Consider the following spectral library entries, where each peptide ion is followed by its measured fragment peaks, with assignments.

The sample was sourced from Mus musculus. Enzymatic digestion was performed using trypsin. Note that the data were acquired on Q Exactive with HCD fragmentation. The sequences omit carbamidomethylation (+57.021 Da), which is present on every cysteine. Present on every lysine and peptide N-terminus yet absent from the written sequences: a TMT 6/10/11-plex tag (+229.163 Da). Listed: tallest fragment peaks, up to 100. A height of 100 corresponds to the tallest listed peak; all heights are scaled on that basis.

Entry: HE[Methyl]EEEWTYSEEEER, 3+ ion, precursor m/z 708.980
102.056 17 Imm-E
103.055 3
110.072 3 Imm-H
112.088 3 Imm-R-NH3
115.055 3
115.087 3
116.071 18
117.058 3
119.050 4
132.081 14
136.076 36 Imm-Y
142.065 3
153.066 3
158.093 6 y1-NH3
158.118 6
159.092 100 Imm-W
160.076 2
170.060 4
171.077 2
173.150 3
175.119 30 y1
175.156 3
176.160 4
178.086 2
187.087 6
188.160 3
189.087 3 internal SE-CO
195.077 3
199.072 3 internal SE-H2O
213.087 3
217.082 5 internal SE
220.118 2
223.108 3 internal YS-CO
225.102 3
227.103 2
230.171 29 whole tag
231.098 2 internal EE-CO
237.124 16 internal TY-CO
241.082 19 internal EE-H2O
251.102 2 internal YS
253.097 3
255.098 2 internal E[Methyl]E-H2O
255.647 10 b2++
259.093 9 internal EE
265.118 3 internal TY
269.125 3
270.124 4 internal WT-H2O
273.108 2 internal E[Methyl]E
287.135 4 y2-NH3
288.134 2 internal WT
298.119 2
304.162 25 y2
306.171 8
320.169 21 b3++
339.234 12 a1
346.125 2 internal SEE
352.114 4
367.229 53 b1
370.125 3 internal EEE-H2O
370.693 3
375.685 3 b4-H2O++
376.276 4
384.690 25 b4++
388.136 3 internal EEE
398.168 2
402.151 2 internal E[Methyl]EE
415.194 2 y3-H2O
433.205 9 y3
435.214 3
440.207 5 b5-H2O++
449.212 17 b5++
473.327 3
510.288 25 b2
519.245 3
520.255 3
520.760 3
542.253 4 b6++
544.236 4 y4-H2O
546.303 7
562.248 13 y4
583.770 2 b7-H2O++
592.775 5 b7++
611.337 4 a3
639.331 28 b3
664.384 2
671.370 4
673.280 5 y5-H2O
691.290 10 y5
740.377 5 a4
760.310 3 y6-H2O
768.373 24 b4
778.322 35 y6
869.421 8 a5
897.416 35 b5
941.385 20 y7
1037.474 11
1042.434 10 y8
1055.494 2 a6
1083.490 2 b6
1166.525 2 b7-H2O
Estimated confidence: fairly high

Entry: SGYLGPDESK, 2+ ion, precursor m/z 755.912
100.097 1
100.104 1
101.101 2
110.072 4
136.076 5 Imm-Y
155.082 1 internal GP
156.123 2
158.136 1
173.150 5
175.119 2
175.156 5
176.160 9
186.153 5
188.160 11
213.087 2 internal PD
229.167 3
230.170 100 whole tag
248.181 4
270.109 2 internal GPD
287.192 2
289.207 9 a1
293.185 1
301.244 6
313.244 2
315.260 2
317.202 14 b1
329.239 5
342.130 2 internal PDE
343.255 2
346.230 4 a2
356.213 1 b2-H2O
374.224 21 b2
376.276 32 y1
415.288 2
443.281 2
463.308 24 y2
490.319 1
508.288 1
509.293 37 a3
536.288 2
537.287 47 b3
544.331 4
572.324 6
574.340 9 y3-H2O
578.335 2
592.351 32 y3
622.376 11 a4
635.357 3
650.371 22 b4
661.373 2
685.408 3
692.860 1
704.324 3
706.339 3
707.391 14 b5
715.405 2
723.913 12
746.905 2 parent-H2O++
747.405 3 parent-NH3++
762.420 3
804.430 12
843.444 2 y6-H2O
861.452 26 y6
919.473 18 b7
974.536 9 y7
1020.527 1 a8
1048.516 3 b8
1071.553 3
1118.587 1
1135.552 2 b9
1137.596 2 y8
1153.560 2
1194.624 3 y9
1281.652 4
1289.693 2
1291.696 2
1335.673 2
1336.671 2
1338.682 2
1352.693 4
1353.691 13
1354.694 13
1355.696 13
Estimated confidence: high

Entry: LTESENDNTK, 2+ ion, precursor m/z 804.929
100.097 1
100.103 1
136.076 1
144.102 1
158.118 7
158.136 1
173.150 5
175.119 3
175.157 4
176.160 6
184.134 3
186.076 3
186.153 7
188.128 3
188.160 9
217.082 1 internal ES
229.167 3
230.170 100 whole tag
248.181 1
302.197 2
315.260 19 a1
331.218 1
343.209 5
343.254 29 b1
357.112 1
359.213 4
363.130 2
376.276 18 y1
392.272 4
400.276 3
416.307 1 a2
426.292 3 b2-H2O
444.302 11 b2
471.180 2
474.277 2
477.324 10 y2
521.315 5
545.350 8 a3
573.346 18 b3
591.367 36 y3
603.311 4
632.382 1 a4
660.373 5 b4
660.424 1
706.394 5 y4
743.414 1
761.424 2 a5
771.409 1 b5-H2O
773.887 1
774.386 8
782.917 3
789.418 8 b5
795.925 5 parent-H2O++
796.919 4
820.440 5 y5
903.464 4 b6
949.478 4 y6
1000.481 2 b7-H2O
1018.490 16 b7
1027.459 3
1036.511 9 y7
1132.530 1 b8
1147.542 1 y8-H2O
1165.557 1 y8
1189.569 1
1266.603 5 y9
1379.683 2
1433.700 3
1434.690 4
1435.709 4
1436.700 4
1450.723 5
1451.720 10
1453.733 12
Estimated confidence: high

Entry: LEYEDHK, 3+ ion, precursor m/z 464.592
102.056 34 Imm-E
102.092 3
110.072 95 Imm-H
112.087 3
114.092 12
116.071 6
120.081 34
123.117 3
132.065 2
136.076 27 Imm-Y
142.087 6
144.102 3
146.081 6
147.113 6
156.077 12
158.093 2
158.118 20
170.118 2
173.150 2
175.119 20
176.160 3
184.119 5
186.076 3
188.129 21
188.160 5
189.088 3
199.072 2
201.124 3
202.108 2
215.140 2
216.934 3
217.082 3
225.099 7 internal DH-CO
229.167 2
230.171 100 whole tag
236.066 2
243.135 2
244.155 2
247.108 2
248.181 2
248.639 3
253.093 6 internal DH
256.693 3
257.171 34 y2++
258.146 5
265.119 2
277.176 7
282.919 2
284.158 3
285.015 3
297.167 3
303.025 2
303.192 2
304.187 2
305.679 9 y3-H2O++
309.669 2
313.245 3
314.685 3 y3++
315.260 12 a1
319.224 5
331.255 2
333.201 2
343.015 2
343.255 24 b1
356.209 2
360.030 6
361.026 16
363.022 2
367.230 14
370.201 3 y4-H2O++
375.251 3
376.276 81 y1
405.224 2
408.215 2
411.046 2
418.205 2
427.085 3
430.734 2
431.234 2
444.303 9 a2
458.586 3 parent-H2O+++
472.298 57 b2
496.274 8
508.749 2 b6++
513.336 25 y2
531.298 12
555.265 3
567.308 3
607.366 9 a3
609.815 2
618.323 2
628.360 7 y3
635.362 18 b3
697.335 3
736.406 3 a4
757.405 2 y4
764.403 7 b4
814.516 2
879.433 24 b5
1260.516 2
Estimated confidence: high

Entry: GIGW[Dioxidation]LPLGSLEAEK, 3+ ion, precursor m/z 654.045
102.056 8 Imm-E
110.072 25
116.071 1
120.081 3
145.061 3 internal GS
146.060 3
148.040 1
155.082 4
173.092 3 internal EA-CO
173.129 11 internal SL-CO
174.055 16
175.119 12
183.077 6 internal EA-H2O
183.150 36 internal LP-CO
188.160 3
199.108 3
201.088 3 internal EA
201.124 6 internal SL
211.145 11 internal LP
212.139 4
215.139 6 internal LE-CO
225.099 7
227.103 7
229.119 1
230.171 35 whole tag
240.135 6 internal LGS-H2O
243.134 9 internal LE
244.158 3 y2-H2O++
248.181 3
251.151 6
258.146 1 internal LGS
268.166 10 internal PLG
269.130 1
287.192 5 b1
292.165 1
313.243 1
314.135 1
331.255 1
337.188 12
340.188 5
342.130 8
343.209 6
355.198 3 internal PLGS
357.730 1
371.727 3
372.282 4 a2
376.276 64 y1
380.733 1
394.730 15
400.276 7 b2
401.287 6
407.729 5
413.203 1
417.236 5
422.275 2
426.241 3
441.199 3
443.255 8
450.274 1
457.297 5 b3
473.257 10 y7-NH3++
474.325 27
487.308 9 y2-H2O
505.319 38 y2
523.345 3
528.310 1
558.346 8 y3-H2O
576.357 57 y3
586.340 23
610.359 1
627.383 17
647.372 15 a4
651.404 3
674.367 3
675.367 100 b4
684.406 1
685.408 12
687.387 10 y4-H2O
705.399 28 y4
714.415 14
724.398 1
752.450 3
760.456 27 a5
787.450 3
788.452 83 b5
814.452 22
818.482 4 y5
833.463 2
851.474 14
866.539 1
885.490 27
905.517 3 y6
944.528 1 y7-H2O
945.532 1 y7-H2O 13C
962.536 6 y7
964.554 4
970.587 3 a7
998.580 12 b7
1111.654 3
1124.631 5 b9-H2O
Estimated confidence: fairly high